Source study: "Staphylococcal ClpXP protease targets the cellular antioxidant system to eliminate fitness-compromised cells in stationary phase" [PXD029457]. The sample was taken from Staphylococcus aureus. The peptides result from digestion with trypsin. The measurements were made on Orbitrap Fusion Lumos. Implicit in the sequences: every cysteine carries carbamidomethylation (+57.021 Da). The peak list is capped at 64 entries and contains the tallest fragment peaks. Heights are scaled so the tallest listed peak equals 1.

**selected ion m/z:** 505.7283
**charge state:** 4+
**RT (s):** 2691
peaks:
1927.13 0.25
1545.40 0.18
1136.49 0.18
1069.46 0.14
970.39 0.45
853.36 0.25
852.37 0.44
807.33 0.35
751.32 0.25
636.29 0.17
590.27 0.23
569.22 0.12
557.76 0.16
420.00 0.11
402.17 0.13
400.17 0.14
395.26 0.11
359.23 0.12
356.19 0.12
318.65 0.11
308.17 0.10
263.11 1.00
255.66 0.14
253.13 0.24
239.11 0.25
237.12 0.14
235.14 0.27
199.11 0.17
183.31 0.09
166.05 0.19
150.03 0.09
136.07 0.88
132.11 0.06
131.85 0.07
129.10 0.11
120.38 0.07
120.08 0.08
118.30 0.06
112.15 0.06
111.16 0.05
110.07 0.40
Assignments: y1 = 166.05; y2 = 263.11; y3 = 400.17; y5 = 636.29; y5^2+ = 318.65; y6 = 751.32; y7 = 852.37; y9^2+ = 557.76; b8 = 1069.46; y2-64 = 199.11; a2 = 235.14; int(TH) = 239.11; int(FEEY) = 569.22; Imm-H = 110.07; Imm-F = 120.08; Imm-Y = 136.07
Top candidate: VYTHFEEYVTDHVHPM(+15.99), firm
Mods: oxidation on M16; Theoretical neutral mass: 2018.8833 Da; Error: +0.4 ppm; Share of listed intensity explained: 56%; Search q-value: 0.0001; Observed mass: 2018.884 Da